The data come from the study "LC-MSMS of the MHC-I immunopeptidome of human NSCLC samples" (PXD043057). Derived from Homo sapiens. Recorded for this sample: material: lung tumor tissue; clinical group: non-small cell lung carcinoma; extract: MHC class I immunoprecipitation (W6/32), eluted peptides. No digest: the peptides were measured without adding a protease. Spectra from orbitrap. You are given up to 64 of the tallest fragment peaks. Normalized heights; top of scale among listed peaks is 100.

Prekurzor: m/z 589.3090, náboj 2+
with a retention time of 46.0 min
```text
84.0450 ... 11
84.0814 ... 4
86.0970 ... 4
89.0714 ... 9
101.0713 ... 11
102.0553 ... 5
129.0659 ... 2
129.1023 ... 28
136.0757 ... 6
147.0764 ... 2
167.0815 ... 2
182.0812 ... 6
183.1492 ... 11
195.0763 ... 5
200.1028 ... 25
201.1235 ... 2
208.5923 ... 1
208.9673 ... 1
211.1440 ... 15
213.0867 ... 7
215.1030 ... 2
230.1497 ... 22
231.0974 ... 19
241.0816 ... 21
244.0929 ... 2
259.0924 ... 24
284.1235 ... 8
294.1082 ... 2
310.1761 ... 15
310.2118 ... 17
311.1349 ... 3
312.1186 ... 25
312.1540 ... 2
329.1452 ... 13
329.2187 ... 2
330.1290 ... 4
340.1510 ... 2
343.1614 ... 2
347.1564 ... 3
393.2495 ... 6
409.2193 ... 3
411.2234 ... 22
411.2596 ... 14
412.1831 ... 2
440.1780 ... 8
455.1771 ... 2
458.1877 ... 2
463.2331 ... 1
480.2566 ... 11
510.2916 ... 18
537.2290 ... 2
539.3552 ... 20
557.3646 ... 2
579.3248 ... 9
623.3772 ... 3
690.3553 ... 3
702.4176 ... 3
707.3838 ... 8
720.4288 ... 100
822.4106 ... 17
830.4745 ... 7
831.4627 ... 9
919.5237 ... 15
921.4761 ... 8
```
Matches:
1. EEAQPIVTKY, firm
Modifications: none | Monoisotopic mass: 1176.6027 Da | Intensity explained: 77% | Bonds covered: 8 of 9 | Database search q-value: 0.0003 | From protein: Heterogeneous nuclear ribonucleoprotein U-like protein 2 (HNRNPUL2, Q1KMD3) | Order taken from the database: none
Marked peaks: 84.05 is immonium E-H2O, 84.08 is immonium K-NH3, 86.10 is immonium L/I, 101.07 is immonium Q, 102.06 is a1, 136.08 is immonium Y, 182.08 is y1, 183.15 is int. PI-CO, 200.10 is int. AQ, 201.12 is int. VT, 211.14 is int. PI, 230.15 is int. TK, 231.10 is a2, 241.08 is b2-H2O, 259.09 is b2, 310.18 is y2, 310.21 is int. PIV, 311.13 is int. EAQ-H2O, 312.12 is b3-H2O, 329.15 is int. EAQ, 329.22 is int. VTK, 330.13 is b3, 411.22 is y3, 411.26 is int. PIVT, 440.18 is b4-H2O, 458.19 is b4, 510.29 is y4, 537.23 is b5-H2O, 539.36 is int. PIVTK, 623.38 is y5, 702.42 is y6-H2O, 720.43 is y6, 830.47 is y7-H2O, 831.46 is y7-NH3, 919.52 is y8
Probable second peptide in the scan: EEVDQVARAY/2 at m/z 590.29, with 409.22 is y3, 480.26 is y4, 579.32 is y5, 707.38 is y6, 822.41 is y7, 921.48 is y8